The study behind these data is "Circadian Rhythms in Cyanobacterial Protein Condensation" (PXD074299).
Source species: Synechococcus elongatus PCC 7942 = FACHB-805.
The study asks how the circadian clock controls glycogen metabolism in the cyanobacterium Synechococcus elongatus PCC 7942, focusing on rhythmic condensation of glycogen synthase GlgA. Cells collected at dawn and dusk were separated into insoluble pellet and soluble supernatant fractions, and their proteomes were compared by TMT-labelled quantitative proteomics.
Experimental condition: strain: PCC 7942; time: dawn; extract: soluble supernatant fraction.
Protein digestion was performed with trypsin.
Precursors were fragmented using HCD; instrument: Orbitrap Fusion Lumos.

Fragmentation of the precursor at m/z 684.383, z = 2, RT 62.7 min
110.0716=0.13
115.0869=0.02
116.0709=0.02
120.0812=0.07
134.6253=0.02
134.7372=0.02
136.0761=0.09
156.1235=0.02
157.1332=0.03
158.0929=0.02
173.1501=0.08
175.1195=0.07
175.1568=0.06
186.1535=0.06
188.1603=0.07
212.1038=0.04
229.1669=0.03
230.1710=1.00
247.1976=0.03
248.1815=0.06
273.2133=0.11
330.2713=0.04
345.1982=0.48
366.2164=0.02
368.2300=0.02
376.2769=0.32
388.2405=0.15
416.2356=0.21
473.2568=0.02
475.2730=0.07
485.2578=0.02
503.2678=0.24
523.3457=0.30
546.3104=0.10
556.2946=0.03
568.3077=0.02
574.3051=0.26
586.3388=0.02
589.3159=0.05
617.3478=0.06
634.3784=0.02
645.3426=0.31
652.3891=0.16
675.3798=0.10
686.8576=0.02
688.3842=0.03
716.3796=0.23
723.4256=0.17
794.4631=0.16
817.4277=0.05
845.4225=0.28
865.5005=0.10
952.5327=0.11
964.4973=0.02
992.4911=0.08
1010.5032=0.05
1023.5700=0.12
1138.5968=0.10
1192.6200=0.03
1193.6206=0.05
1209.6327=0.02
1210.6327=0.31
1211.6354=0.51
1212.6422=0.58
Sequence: (+229.16)-DASAAAEFK(+229.16) 0.99
PTMs: a TMT 6/10/11-plex tag on the N-terminus and a TMT 6/10/11-plex tag on K9
Calculated mass: 1366.7498 Da
Matched intensity: 65%
Protein match: Rubrerythrin (Synpcc7942_1649, Q31MP0)
Species: Synechococcus elongatus
Residues the ladder does not order: none
Annotation:
  376.2769 y1
  523.3457 y2
  652.3891 y3
  723.4256 y4
  794.4631 y5
  865.5005 y6
  952.5327 y7
  1023.5700 y8
  345.1982 b1
  416.2356 b2
  503.2678 b3
  574.3051 b4
  645.3426 b5
  716.3796 b6
  845.4225 b7
  992.4911 b8
  634.3784 y3-H2O
  485.2578 b3-H2O
  556.2946 b4-H2O
  388.2405 a2
  475.2730 a3
  546.3104 a4
  617.3478 a5
  688.3842 a6
  817.4277 a7
  964.4973 a8
  675.3798 parent-H2O 2+
  120.0812 immonium F
  230.1710 tag ion